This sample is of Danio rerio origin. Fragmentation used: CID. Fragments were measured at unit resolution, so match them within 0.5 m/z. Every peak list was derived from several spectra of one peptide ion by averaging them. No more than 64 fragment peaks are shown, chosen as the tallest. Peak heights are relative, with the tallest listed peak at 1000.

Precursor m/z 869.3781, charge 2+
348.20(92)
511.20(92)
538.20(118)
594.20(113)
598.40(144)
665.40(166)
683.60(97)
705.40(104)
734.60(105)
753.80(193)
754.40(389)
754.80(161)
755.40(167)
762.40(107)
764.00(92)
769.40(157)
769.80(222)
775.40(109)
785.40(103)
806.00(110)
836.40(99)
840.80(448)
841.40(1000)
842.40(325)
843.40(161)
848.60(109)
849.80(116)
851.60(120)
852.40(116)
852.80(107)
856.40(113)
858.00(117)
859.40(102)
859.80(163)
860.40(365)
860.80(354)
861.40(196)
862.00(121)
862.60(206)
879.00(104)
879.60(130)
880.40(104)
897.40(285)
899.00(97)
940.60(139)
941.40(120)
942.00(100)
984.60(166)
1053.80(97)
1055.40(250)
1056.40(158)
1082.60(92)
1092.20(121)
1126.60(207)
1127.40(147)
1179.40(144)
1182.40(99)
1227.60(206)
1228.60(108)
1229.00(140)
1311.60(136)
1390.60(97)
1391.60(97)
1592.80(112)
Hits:
1. AEFYTADVSSEEDFK: 0.99
PTMs: none; Chemical formula: C77H108N16O30; Intensity explained: 46%
Peak annotations:
348.20 b3
511.20 b4
538.20 y4
594.20 b5-H2O
665.40 b6-H2O
683.60 b6
754.40 y6
769.40 y13²⁺
841.40 y7
842.40 y7 isotope
860.40 p-H2O²⁺
897.40 b8
940.60 y8
984.60 b9
1055.40 y9
1056.40 y9 isotope
1126.60 y10
1127.40 y10 isotope
1227.60 y11
1228.60 y11 isotope
1311.60 b12-H2O
1390.60 y12
1391.60 y12 isotope